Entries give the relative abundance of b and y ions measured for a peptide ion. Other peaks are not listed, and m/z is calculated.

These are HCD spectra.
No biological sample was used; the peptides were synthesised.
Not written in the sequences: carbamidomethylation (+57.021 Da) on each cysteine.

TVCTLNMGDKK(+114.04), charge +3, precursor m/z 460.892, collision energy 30
{201.123, 780}(b2)  {252.642, 30}(y3^2+)
{261.156, 470}(y1)  {346.673, 30}(y5^2+)
{361.154, 150}(b3)  {389.251, 360}(y2)
{460.237, 120}(y7^2+)  {462.202, 140}(b4)
{504.278, 660}(y3)  {561.299, 1000}(y4)
{575.286, 90}(b5)  {640.310, 30}(y10^2+)
{689.329, 80}(b6)  {692.340, 590}(y5)
{806.383, 620}(y6)  {919.467, 340}(y7)
{1020.514, 70}(y8)

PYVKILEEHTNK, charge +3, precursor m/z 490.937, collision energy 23
{147.113, 60}(y1)  {261.123, 290}(b2)
{314.656, 130}(y5^2+)  {360.192, 60}(b3)
{362.203, 50}(y3)  {422.252, 50}(b7^2+)
{435.719, 50}(y7^2+)  {499.262, 50}(y4)
{556.309, 300}(y9^2+)  {605.843, 1000}(y10^2+)
{662.848, 150}(b11^2+)  {687.375, 680}(y11^2+)
{757.348, 110}(y6)  {843.497, 60}(b7)
{870.432, 120}(y7)  {983.516, 120}(y8)

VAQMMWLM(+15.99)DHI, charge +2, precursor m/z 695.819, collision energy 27
{171.113, 342}(b2)  {269.161, 195}(y2)
{299.171, 878}(b3)  {384.188, 98}(y3)
{415.697, 49}(y6^2+)  {430.212, 195}(b4)
{481.217, 98}(y7^2+)  {531.223, 366}(y4)
{561.252, 146}(b5)  {610.767, 293}(y9^2+)
{644.307, 585}(y5)  {646.285, 122}(y10^2+)
{747.332, 73}(b6)  {830.387, 951}(y6)
{961.427, 1000}(y7)  {1092.468, 927}(y8)
{1220.526, 171}(y9)  {1291.563, 98}(y10)

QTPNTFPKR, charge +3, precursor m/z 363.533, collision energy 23
{175.119, 50}(y1)  {200.637, 70}(y3^2+)
{230.114, 40}(b2)  {274.171, 30}(y4^2+)
{324.695, 50}(y5^2+)  {381.716, 100}(y6^2+)
{400.267, 330}(y3)  {430.243, 1000}(y7^2+)
{480.767, 60}(y8^2+)  {542.257, 20}(b5)
{547.335, 60}(y4)  {648.383, 70}(y5)
{762.426, 40}(y6)

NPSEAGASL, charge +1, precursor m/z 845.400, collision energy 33
{132.102, 20}(y1)  {212.103, 1000}(b2)
{219.134, 260}(y2)  {290.171, 40}(y3)
{299.135, 250}(b3)  {347.193, 40}(y4)
{418.230, 90}(y5)  {428.178, 620}(b4)
{499.215, 520}(b5)  {547.272, 60}(y6)
{556.236, 450}(b6)  {627.273, 380}(b7)
{714.305, 130}(b8)  {731.357, 320}(y8)

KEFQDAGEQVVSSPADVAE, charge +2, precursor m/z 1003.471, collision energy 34
{148.060, 330}(y1)  {219.098, 720}(y2)
{258.145, 130}(b2)  {318.166, 100}(y3)
{405.213, 150}(b3)  {433.193, 70}(y4)
{517.233, 410}(b9^2+)  {533.272, 190}(b4)
{566.767, 280}(b10^2+)  {601.283, 1000}(y6)
{616.301, 70}(b11^2+)  {648.299, 490}(b5)
{659.817, 80}(b12^2+)  {688.315, 140}(y7)
{719.336, 350}(b6)  {775.347, 40}(y8)
{776.357, 230}(b7)  {874.415, 30}(y9)
{905.400, 520}(b8)  {1033.458, 860}(b9)
{1132.527, 870}(b10)  {1231.595, 510}(b11)
{1318.627, 100}(b12)  {1405.659, 120}(b13)

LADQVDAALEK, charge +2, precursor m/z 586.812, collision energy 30
{147.113, 150}(y1)  {185.128, 1000}(b2)
{276.155, 230}(y2)  {300.155, 370}(b3)
{389.239, 250}(y3)  {428.214, 270}(b4)
{437.237, 60}(y8^2+)  {460.277, 230}(y4)
{494.751, 70}(y9^2+)  {527.282, 70}(b5)
{530.269, 20}(y10^2+)  {531.314, 340}(y5)
{642.309, 20}(b6)  {646.341, 940}(y6)
{713.346, 50}(b7)  {745.409, 780}(y7)
{784.384, 40}(b8)  {873.468, 240}(y8)
{988.495, 920}(y9)  {1059.532, 400}(y10)

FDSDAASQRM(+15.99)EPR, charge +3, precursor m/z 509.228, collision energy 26
{263.103, 240}(b2)  {272.172, 120}(y2)
{350.135, 20}(b3)  {460.224, 40}(y7^2+)
{465.162, 10}(b4)  {495.743, 90}(y8^2+)
{531.261, 190}(y9^2+)  {588.775, 140}(y10^2+)
{632.291, 1000}(y11^2+)  {689.804, 530}(y12^2+)

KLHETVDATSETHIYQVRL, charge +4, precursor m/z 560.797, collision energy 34
{127.087, 31}(b3^3+)  {132.102, 299}(y1)
{190.126, 21}(b3^2+)  {242.186, 72}(b2)
{254.648, 72}(b4^2+)  {288.203, 155}(y2)
{305.171, 340}(b5^2+)  {310.184, 21}(y7^3+)
{354.706, 237}(b6^2+)  {379.245, 175}(b3)
{387.271, 144}(y3)  {412.219, 515}(b7^2+)
{415.891, 21}(y10^3+)  {447.738, 186}(b8^2+)
{449.574, 31}(y11^3+)  {464.772, 361}(y7^2+)
{473.253, 21}(y12^3+)  {483.904, 21}(b13^3+)
{498.261, 52}(b9^2+)  {508.288, 134}(b4)
{511.595, 41}(y13^3+)  {541.777, 21}(b10^2+)
{579.817, 165}(y9^2+)  {609.336, 268}(b5)
{623.333, 711}(y10^2+)  {656.823, 62}(b12^2+)
{667.001, 21}(y17^3+)  {673.857, 639}(y11^2+)
{678.393, 1000}(y5)  {708.404, 93}(b6)
{709.375, 392}(y12^2+)  {725.352, 41}(b13^2+)
{766.889, 515}(y13^2+)  {791.477, 536}(y6)
{816.423, 62}(y14^2+)  {823.431, 103}(b7)
{894.468, 62}(b8)  {928.536, 196}(y7)
{1029.584, 124}(y8)  {1158.627, 41}(y9)
{1245.659, 31}(y10)

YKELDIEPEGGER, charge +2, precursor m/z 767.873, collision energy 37
{175.119, 190}(y1)  {292.166, 310}(b2)
{418.204, 300}(y4)  {421.208, 330}(b3)
{534.292, 60}(b4)  {547.247, 40}(y5)
{644.300, 1000}(y6)  {649.319, 40}(b5)
{686.341, 50}(y12^2+)  {773.342, 320}(y7)
{886.427, 620}(y8)  {1001.453, 480}(y9)
{1114.537, 440}(y10)  {1243.580, 580}(y11)

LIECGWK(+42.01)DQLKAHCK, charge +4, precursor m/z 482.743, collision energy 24
{147.113, 10}(y1)  {227.175, 160}(b2)
{307.143, 30}(y2)  {356.218, 30}(b3)
{390.541, 60}(y9^3+)  {442.742, 30}(y7^2+)
{444.202, 30}(y3)  {452.568, 60}(y10^3+)
{471.575, 70}(y11^3+)  {471.911, 40}(b11^3+)
{500.256, 430}(y8^2+)  {515.240, 20}(y4)
{516.249, 20}(b4)  {524.919, 160}(y12^3+)
{567.933, 190}(y13^3+)  {573.270, 60}(b5)
{585.308, 1000}(y9^2+)  {605.627, 140}(y14^3+)
{643.334, 10}(y5)  {678.348, 130}(y10^2+)
{706.859, 380}(y11^2+)  {707.363, 250}(b11^2+)
{756.419, 10}(y6)  {759.349, 20}(b6)
{786.874, 130}(y12^2+)  {851.395, 50}(y13^2+)

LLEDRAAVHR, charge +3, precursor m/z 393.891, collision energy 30
{175.119, 220}(y1)  {227.175, 50}(b2)
{312.178, 50}(y2)  {355.214, 190}(y6^2+)
{411.246, 30}(y3)  {412.728, 240}(y7^2+)
{477.249, 970}(y8^2+)  {482.283, 40}(y4)
{533.791, 1000}(y9^2+)  {553.320, 40}(y5)